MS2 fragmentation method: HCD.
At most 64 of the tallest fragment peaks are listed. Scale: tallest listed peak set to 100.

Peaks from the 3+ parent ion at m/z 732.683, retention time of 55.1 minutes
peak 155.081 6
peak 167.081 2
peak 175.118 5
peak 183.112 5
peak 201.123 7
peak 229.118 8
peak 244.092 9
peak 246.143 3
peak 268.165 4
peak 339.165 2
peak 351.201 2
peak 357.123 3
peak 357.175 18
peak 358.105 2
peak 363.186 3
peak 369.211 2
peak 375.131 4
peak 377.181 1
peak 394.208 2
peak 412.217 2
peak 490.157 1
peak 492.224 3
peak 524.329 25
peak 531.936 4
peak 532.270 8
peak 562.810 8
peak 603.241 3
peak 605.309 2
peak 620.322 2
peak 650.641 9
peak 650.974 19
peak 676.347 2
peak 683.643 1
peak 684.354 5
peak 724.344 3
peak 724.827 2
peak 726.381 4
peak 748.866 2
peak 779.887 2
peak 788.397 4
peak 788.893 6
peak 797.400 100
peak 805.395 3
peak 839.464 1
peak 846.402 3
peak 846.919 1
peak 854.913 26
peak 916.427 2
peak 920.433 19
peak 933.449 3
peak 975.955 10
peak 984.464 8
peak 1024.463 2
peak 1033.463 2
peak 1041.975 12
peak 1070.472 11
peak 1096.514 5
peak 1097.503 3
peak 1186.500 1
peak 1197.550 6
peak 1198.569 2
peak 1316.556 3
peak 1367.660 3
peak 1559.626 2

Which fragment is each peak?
[(175.118, "y1"), (524.329, "y4"), (726.381, "y6"), (839.464, "y7"), (562.810, "y9++"), (620.322, "y10++"), (684.354, "y11++"), (748.866, "y12++"), (797.400, "y13++"), (854.913, "y14++"), (920.433, "y15++"), (984.464, "y16++"), (1041.975, "y17++"), (229.118, "b2"), (357.175, "b3"), (603.241, "b5"), (788.397, "y13-H2O++"), (788.893, "y13-NH3++"), (846.402, "y14-NH3++"), (975.955, "y16-NH3++"), (1033.463, "y17-NH3++"), (339.165, "b3-H2O"), (201.123, "a2"), (244.092, "int DQ"), (375.131, "int DQM"), (490.157, "int DQMD")]

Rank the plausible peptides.
* LDQMDPEQDREISDHVLR (secure)
Further peaks fit a co-eluting peptide: PGLTYQEALESEK/2 at m/z 732.86, with b2 155.081, b3 268.165, y3 363.186, b4 369.211, y4 492.224, y5 605.309, y6 676.347, y7 805.395, y8 933.449, y9 1096.514, y12 1367.660